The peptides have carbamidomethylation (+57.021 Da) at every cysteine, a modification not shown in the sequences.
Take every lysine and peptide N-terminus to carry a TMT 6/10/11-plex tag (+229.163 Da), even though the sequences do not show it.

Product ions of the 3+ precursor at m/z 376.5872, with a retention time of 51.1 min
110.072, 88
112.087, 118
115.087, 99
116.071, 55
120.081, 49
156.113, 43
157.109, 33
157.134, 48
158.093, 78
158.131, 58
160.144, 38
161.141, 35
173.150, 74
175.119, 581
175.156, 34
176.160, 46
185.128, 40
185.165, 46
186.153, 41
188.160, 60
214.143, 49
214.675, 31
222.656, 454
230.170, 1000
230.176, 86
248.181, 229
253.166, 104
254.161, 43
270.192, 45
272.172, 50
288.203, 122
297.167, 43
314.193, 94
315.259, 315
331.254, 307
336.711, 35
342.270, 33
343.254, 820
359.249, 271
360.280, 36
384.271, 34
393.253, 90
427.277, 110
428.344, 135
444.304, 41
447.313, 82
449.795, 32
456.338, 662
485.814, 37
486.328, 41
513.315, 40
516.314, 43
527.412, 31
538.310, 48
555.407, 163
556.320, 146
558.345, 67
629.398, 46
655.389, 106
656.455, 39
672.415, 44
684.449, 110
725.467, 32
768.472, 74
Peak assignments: intact tag 230.170 | b1 343.254 | b2 456.338 | y1 175.119 | y3^2+ 222.656 | a1 315.259 | b3 555.407 | y4-NH3 556.320 | a2 428.344 | immonium R-NH3 112.087 | y3-NH3 427.277 | b4 684.449 | y5-NH3 655.389 | y2-NH3 314.193 | y6^2+ 393.253 | y1-NH3 158.093 | y6-NH3 768.472 | y3-NH3^2+ 214.143 | internal-LR 270.192 | y5 672.415 | y3 444.304 | a4 656.455 | y5^2+ 336.711 | y1-H2O 157.109 | a3 527.412
Candidates:
1. LIVELRR | 99%
Modifications: only the fixed ones; Monoisotopic mass: 1126.7389 Da; Precursor mass error: +0.8 ppm; Cleavages seen: 5 of 6; Neutral mass: 1126.740 Da

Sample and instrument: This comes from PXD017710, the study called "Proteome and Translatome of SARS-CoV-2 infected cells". Organism: Homo sapiens. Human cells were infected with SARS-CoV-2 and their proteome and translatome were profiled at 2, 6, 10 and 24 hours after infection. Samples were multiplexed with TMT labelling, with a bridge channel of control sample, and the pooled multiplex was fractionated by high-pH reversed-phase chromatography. Sample details: run type: fraction series; material: cells; fraction: 7. Protease: trypsin. The instrument was Q Exactive HF, and the fragmentation method was HCD.